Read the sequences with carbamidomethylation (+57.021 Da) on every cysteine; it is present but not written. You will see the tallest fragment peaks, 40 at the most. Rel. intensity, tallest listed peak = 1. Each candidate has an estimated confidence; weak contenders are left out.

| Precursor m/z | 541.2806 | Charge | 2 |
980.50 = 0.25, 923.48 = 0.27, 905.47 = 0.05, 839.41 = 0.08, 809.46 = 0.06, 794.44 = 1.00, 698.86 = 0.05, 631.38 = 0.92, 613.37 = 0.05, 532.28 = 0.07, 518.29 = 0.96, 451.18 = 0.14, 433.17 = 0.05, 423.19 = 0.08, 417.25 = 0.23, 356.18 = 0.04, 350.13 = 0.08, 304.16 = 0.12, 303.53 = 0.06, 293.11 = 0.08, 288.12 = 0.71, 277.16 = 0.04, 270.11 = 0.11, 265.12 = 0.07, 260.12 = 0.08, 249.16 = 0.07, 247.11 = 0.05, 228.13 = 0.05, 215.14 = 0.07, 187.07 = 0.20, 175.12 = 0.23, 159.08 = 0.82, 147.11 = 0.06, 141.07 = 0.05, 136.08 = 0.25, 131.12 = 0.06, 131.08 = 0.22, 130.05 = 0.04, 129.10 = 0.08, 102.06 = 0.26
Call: TGEYLTLER
How sure: 99%
Next best: none
PTMs: none | Bond coverage: 8 of 8 | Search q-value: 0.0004 | From protein: ABC transporter substrate-binding protein (KB449_02780, A0ABT6TAJ9) | Location: 234-242 | Order taken from the database: none
Peaks accounted for:
- 102.06: immonium E
- 131.08: a2
- 136.08: immonium Y
- 141.07: b2-H2O
- 159.08: b2
- 175.12: y1
- 187.07: internal GE
- 215.14: internal LT
- 249.16: internal YL-CO
- 260.12: a3
- 265.12: internal EY-CO
- 270.11: b3-H2O
- 277.16: internal YL
- 288.12: b3
- 293.11: internal EY
- 304.16: y2
- 350.13: internal GEY
- 417.25: y3
- 423.19: a4
- 433.17: b4-H2O
- 451.18: b4
- 518.29: y4
- 532.28: p-H2O^2
- 613.37: y5-H2O
- 631.38: y5
- 794.44: y6
- 905.47: y7-H2O
- 923.48: y7
- 980.50: y8

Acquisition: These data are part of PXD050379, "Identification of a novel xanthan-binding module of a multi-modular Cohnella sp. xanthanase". The sample was obtained from Cohnella sp. Conditions of this sample: strain: 56 VKM B-36720; genome: JAZDQE000000000; material: culture supernatant (secretome); extract: in-gel tryptic digest. The proteins had been digested by trypsin. Instrument: Q Exactive HF; fragmentation: HCD.